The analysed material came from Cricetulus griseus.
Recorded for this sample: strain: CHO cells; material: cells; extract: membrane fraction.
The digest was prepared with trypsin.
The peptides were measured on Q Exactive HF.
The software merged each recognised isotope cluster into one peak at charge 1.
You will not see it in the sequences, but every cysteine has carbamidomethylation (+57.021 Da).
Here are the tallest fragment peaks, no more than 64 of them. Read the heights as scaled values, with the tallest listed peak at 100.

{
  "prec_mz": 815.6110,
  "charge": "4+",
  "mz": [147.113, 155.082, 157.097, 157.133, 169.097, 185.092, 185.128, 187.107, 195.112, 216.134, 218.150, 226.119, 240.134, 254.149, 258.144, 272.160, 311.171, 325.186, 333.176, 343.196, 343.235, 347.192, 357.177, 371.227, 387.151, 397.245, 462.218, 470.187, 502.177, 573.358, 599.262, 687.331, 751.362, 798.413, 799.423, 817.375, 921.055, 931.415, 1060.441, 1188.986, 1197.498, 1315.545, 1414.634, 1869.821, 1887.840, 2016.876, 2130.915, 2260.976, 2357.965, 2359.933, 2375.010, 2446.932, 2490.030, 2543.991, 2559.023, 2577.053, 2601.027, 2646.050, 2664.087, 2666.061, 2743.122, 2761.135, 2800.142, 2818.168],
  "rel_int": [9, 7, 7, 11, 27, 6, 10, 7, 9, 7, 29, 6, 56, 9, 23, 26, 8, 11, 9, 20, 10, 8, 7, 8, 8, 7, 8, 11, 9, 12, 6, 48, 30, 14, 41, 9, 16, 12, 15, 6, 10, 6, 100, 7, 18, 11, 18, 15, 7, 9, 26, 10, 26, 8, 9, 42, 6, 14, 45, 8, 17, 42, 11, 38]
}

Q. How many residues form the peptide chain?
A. Length: 30 residues.

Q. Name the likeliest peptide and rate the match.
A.
- VSALAGPSSDDENEEESKPEKEDEPQEDAK [0.99]

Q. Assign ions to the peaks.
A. 147.113 [y1], 218.150 [y2], 333.176 [y3], 462.218 [y4], 687.331 [y6], 1060.441 [y9], 1414.634 [y12], 1887.840 [y16], 2016.876 [y17], 2130.915 [y18], 2375.010 [y20], 2490.030 [y21], 2577.053 [y22], 2664.087 [y23], 2761.135 [y24], 921.055 [y24+++], 2818.168 [y25], 187.107 [b2], 258.144 [b3], 371.227 [b4], 1869.821 [y16-H2O], 2357.965 [y20-NH3], 2559.023 [y22-H2O], 2646.050 [y23-H2O], 2743.122 [y24-H2O], 2800.142 [y25-H2O], 169.097 [b2-H2O], 240.134 [b3-H2O], 343.235 [a4], 155.082 [internal GP], 157.097 [internal PS-CO], 157.133 [internal AL-CO], 185.092 [internal PS], 185.128 [internal AL], 216.134 [internal SK], 226.119 [internal PQ], 254.149 [internal SAL-H2O], 272.160 [internal SAL], 343.196 [internal SALA], 387.151 [internal PSSD], 470.187 [internal DEPQ], 502.177 [internal ENEE], 599.262 [internal PEKED]

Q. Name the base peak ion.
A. The identity of the m/z 1414.634 peak is y12: the last 12 residues (PEKEDEPQEDAK), charge 1+.

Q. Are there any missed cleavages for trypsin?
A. 1, on the C-terminal side of K21.